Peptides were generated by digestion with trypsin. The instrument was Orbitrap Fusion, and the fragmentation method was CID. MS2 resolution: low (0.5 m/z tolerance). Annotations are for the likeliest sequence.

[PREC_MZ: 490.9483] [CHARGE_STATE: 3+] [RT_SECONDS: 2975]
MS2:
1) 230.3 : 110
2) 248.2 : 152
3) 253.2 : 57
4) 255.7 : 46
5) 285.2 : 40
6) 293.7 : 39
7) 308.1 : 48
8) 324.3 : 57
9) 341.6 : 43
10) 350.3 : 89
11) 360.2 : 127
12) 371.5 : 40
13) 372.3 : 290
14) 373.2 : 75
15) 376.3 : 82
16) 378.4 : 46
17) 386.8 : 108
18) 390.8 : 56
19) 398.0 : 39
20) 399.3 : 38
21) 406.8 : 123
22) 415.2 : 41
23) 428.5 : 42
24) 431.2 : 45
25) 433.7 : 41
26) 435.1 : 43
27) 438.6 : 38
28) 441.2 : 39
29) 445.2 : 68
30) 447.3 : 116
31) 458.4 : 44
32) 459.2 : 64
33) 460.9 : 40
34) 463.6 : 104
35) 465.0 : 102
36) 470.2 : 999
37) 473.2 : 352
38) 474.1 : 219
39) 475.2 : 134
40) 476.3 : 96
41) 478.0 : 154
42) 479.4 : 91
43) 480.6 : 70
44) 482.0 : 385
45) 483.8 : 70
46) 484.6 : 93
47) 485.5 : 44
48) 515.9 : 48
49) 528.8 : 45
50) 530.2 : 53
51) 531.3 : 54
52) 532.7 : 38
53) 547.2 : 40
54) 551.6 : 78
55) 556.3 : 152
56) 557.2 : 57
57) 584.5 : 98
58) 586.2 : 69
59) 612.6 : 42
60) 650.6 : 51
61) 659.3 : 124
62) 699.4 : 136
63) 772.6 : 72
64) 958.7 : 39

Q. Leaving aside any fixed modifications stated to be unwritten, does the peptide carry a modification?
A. Yes, modified as follows: a TMT 6/10/11-plex tag on the N-terminus and acetylation on K7.

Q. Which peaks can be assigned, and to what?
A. b7^2 = 556.3 | b4 = 699.4 | y3 = 360.2 | y5 = 659.3 | b5^2 = 406.8 | y6^2 = 386.8 | b4^2 = 350.3 | y6 = 772.6 | b3 = 586.2 | y4 = 530.2 | y2-18 = 285.2

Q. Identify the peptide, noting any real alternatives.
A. (+229.16)-QPMILEK(+42.01)GQR
Reliability: 99%